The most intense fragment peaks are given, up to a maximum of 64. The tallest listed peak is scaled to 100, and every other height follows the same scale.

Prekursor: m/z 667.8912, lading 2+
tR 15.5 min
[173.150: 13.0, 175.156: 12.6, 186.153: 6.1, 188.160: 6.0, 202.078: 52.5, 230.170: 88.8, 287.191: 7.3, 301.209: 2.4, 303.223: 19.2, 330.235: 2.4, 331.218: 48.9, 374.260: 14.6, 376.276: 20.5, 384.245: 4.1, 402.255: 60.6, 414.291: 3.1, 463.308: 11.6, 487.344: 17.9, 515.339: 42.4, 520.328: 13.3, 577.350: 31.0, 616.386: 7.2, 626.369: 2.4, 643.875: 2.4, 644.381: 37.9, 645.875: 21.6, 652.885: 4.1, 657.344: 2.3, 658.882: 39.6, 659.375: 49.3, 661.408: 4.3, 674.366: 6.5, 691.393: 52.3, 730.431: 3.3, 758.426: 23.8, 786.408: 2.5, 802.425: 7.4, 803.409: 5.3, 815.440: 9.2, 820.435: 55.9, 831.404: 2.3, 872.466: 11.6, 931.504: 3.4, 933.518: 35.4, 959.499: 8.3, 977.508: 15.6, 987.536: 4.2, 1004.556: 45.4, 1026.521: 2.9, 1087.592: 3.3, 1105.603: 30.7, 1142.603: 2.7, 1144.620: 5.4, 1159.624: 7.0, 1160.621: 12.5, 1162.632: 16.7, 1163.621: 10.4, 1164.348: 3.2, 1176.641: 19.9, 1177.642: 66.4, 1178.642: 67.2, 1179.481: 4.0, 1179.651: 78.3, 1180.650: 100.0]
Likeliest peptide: [+229.1629]-TAIENGGSK[+229.1629] (leaning, 75%); else [+229.1629]-TALENGGSK[+229.1629] (doubtful, 10%)
Peak assignments (top candidate): cleaved tag at 230.170 | b2 at 402.255 | y6 at 820.435 | y5 at 691.393 | parent-17^2 at 659.375 | b1 at 331.218 | y8 at 1004.556 | b3 at 515.339 | parent-18^2 at 658.882 | b4 at 644.381 | y7 at 933.518 | y4 at 577.350 | b5 at 758.426 | y1 at 376.276 | a1 at 303.223 | a3 at 487.344 | a2 at 374.260 | y3 at 520.328 | y2 at 463.308 | b7 at 872.466 | b6 at 815.440 | b8 at 959.499 | y6-18 at 802.425 | a4 at 616.386 | y5-17 at 674.366 | y6-17 at 803.409 | y8-17 at 987.536 | b2-18 at 384.245 | a8 at 931.504 | a5 at 730.431 | b4-18 at 626.369

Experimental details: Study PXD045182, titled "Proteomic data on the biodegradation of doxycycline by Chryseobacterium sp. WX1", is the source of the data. The sample material stems from Chryseobacterium sp. P567. The peptides result from digestion with trypsin. The fragmentation method was HCD, and the measurements were made on Orbitrap Exploris 480.